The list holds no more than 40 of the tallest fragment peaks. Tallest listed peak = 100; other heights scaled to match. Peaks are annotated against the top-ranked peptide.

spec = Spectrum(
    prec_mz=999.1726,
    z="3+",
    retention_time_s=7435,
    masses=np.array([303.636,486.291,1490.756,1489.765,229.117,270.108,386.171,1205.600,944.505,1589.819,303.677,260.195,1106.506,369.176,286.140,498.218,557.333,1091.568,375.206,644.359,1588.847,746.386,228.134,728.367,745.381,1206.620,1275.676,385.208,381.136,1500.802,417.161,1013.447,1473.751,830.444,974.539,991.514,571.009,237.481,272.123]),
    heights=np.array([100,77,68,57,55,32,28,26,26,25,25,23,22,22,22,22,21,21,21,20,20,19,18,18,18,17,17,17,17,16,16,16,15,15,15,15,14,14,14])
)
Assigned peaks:
* 228.13 = internal NL
* 229.12 = b2
* 260.20 = y2
* 286.14 = b3
* 369.18 = b4-H2O
* 417.16 = internal EGTE
* 486.29 = y4
* 498.22 = b5-H2O
* 557.33 = y5
* 644.36 = y6
* 745.38 = y13^2+
* 944.51 = y8
* 1091.57 = y9
* 1205.60 = y10
* 1489.77 = y13
* 1490.76 = y13 isotope
* 1588.85 = y14
Ranked matches:
  VEGTEPTTAFNLFVGNLNFNK(cm)SAPELK: 0.40
  other: 0.60
Measured neutral mass: 2994.496 Da

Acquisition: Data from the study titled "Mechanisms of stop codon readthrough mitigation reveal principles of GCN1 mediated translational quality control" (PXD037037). Organisms in this study: Caenorhabditis elegans and Homo sapiens. The enzyme used for digestion was trypsin. Tandem mass spectra were obtained on Q Exactive HF by means of HCD fragmentation.